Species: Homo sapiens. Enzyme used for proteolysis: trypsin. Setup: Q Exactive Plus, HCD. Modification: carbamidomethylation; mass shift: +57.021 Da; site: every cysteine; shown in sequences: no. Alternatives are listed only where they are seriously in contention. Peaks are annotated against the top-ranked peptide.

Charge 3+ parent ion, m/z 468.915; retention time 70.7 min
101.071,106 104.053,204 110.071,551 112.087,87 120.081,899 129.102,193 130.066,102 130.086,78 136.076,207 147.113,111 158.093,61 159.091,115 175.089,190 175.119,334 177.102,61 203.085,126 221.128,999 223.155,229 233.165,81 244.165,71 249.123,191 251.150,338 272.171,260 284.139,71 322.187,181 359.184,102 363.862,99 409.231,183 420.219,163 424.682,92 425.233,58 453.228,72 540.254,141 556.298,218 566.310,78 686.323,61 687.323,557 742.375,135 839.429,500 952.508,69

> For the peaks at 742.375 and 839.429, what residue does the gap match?
Gap: 97.054 | Match: proline (P) | Residue mass: 97.053

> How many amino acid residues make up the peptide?
Residue count: 11.

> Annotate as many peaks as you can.
175.119 y1, 272.171 y2, 409.231 y3, 556.298 y4, 742.375 y5, 839.429 y6, 420.219 y6++, 952.508 y7, 363.862 y8+++, 203.085 b2, 453.228 b4, 566.310 b5, 158.093 y1-NH3, 175.089 a2, 425.233 a4, 223.155 LH-CO internal, 251.150 LH internal, 284.139 PW internal, 322.187 ALH internal, 104.053 Imm-M, 110.071 Imm-H, 112.087 Imm-R-NH3, 120.081 Imm-F, 159.091 Imm-W

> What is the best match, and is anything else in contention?
MALHLPWFHPR - almost certain